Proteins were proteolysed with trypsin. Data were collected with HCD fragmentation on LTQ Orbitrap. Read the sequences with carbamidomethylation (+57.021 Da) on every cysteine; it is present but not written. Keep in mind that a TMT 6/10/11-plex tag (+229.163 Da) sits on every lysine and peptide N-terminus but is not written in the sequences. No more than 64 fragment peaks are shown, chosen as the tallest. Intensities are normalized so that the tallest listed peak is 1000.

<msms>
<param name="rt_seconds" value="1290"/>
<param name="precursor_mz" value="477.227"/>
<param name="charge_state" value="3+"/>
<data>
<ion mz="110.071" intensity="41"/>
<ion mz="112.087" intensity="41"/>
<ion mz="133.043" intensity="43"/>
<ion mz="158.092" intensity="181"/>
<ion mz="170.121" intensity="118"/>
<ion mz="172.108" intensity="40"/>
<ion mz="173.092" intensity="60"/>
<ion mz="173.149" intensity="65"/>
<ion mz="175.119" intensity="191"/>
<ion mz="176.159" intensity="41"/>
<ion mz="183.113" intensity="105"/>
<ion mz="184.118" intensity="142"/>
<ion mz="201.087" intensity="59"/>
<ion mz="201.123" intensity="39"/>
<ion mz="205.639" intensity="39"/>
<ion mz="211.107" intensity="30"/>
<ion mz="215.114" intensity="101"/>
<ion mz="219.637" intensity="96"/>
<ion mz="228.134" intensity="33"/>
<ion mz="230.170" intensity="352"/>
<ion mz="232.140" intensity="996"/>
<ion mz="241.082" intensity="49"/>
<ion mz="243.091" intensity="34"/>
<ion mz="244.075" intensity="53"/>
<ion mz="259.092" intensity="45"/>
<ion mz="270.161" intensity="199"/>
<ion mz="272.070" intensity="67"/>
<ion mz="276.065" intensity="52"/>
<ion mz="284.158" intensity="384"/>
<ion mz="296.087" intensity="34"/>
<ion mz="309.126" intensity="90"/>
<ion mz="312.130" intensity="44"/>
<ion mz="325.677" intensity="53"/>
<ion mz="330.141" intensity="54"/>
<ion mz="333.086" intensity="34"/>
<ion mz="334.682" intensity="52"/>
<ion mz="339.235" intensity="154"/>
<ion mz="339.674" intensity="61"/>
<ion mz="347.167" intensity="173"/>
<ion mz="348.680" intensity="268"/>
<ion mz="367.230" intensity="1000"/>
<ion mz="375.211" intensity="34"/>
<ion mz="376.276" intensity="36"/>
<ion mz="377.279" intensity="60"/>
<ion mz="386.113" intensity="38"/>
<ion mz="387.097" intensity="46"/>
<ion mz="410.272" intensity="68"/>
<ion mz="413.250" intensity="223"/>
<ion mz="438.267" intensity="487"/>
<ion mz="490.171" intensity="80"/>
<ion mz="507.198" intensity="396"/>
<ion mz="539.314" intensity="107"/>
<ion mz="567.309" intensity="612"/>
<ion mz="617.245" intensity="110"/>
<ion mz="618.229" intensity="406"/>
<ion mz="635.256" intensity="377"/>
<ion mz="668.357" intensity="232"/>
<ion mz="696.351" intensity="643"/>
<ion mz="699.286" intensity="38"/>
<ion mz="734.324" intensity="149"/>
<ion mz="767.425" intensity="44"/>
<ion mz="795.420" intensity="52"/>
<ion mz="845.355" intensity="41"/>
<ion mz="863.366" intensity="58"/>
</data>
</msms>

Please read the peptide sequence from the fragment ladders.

With m/z 477.227 and charge 3+, the precursor has a neutral mass of 1428.659 Da.

y series, C-terminal residue first, counted from water plus a proton (19.018):
y1 175.119: +156.101 = R
y2 232.140: +57.021 = G
y3 347.167: +115.027 = D
y4 507.198: +160.031 = C(+57.02)
y5 635.256: +128.058 = Q
y6 734.324: +99.068 = V
y7 863.366: +129.042 = E
Gap between the last y ion and the whole peptide (MH+): 566.30 = a gap, left open

Beginning at a proton (1.007), read the b ions from the N-terminus:
b1 367.230: +366.223 = H with the terminal +229.16
b2 438.267: +71.037 = A
b3 567.309: +129.042 = E
b4 696.351: +129.042 = E
b5 795.420: +99.069 = V

The match is the peptide HAEEVQCDGR. Its calculated mass is 1428.662 Da.

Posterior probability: 99%
Ions assigned: imm. H (110.071), imm. R-NH3 (112.087), imm. C(cam) (133.043), y1-NH3 (158.092), internal AE-CO (173.092), y1 (175.119), b1^2 (184.118), internal AE (201.087), y2-NH3 (215.114), b2^2 (219.637), internal VQ (228.134), intact tag (230.170), y2 (232.140), internal EE-H2O (241.082), internal EE (259.092), internal CD (276.065), b3^2 (284.158), y5-H2O^2 (309.126), y3-NH3 (330.141), internal CDG (333.086), a1 (339.235), b4-H2O^2 (339.674), y3 (347.167), b4^2 (348.680), b1 (367.230), a2 (410.272), b2 (438.267), y4-NH3 (490.171), y4 (507.198), a3 (539.314), b3 (567.309), y5-H2O (617.245), y5-NH3 (618.229), y5 (635.256), a4 (668.357), b4 (696.351), y6 (734.324), a5 (767.425), b5 (795.420), y7-H2O (845.355), y7 (863.366)